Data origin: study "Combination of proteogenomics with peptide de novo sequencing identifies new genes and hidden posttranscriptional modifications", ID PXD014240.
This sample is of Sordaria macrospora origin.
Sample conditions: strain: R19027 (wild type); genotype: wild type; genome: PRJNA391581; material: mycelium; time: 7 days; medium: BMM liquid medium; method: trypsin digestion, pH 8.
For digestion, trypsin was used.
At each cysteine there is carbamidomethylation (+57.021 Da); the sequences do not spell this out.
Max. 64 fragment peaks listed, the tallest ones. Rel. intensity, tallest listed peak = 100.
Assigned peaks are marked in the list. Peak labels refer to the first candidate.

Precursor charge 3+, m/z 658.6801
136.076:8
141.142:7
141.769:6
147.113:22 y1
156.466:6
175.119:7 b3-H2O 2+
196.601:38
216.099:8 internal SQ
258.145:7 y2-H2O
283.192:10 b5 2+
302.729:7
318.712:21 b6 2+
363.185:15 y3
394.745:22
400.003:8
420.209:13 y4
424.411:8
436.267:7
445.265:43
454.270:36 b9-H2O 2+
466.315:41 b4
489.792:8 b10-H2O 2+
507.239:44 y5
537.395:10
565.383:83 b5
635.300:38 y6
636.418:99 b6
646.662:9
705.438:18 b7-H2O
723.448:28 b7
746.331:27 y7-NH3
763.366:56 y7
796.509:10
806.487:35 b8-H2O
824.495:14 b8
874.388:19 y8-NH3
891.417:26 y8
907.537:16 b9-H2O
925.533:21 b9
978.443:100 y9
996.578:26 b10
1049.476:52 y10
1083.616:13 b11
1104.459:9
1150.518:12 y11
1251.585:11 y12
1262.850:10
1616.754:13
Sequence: RIPVVASTTASQQQSGSEK, probability 99%
PTMs: none | Formula: C81H140N26O31 | Calculated mass: 1973.0178 Da | Mass error: +0.3 ppm | Bond coverage: 14 of 18 | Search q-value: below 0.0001 | Source protein: Rho-GTPase-activating protein 8 (SMACR_06590, A0A8S9A0T3) | Residues whose order the peaks leave open: R1-V4, S17-E18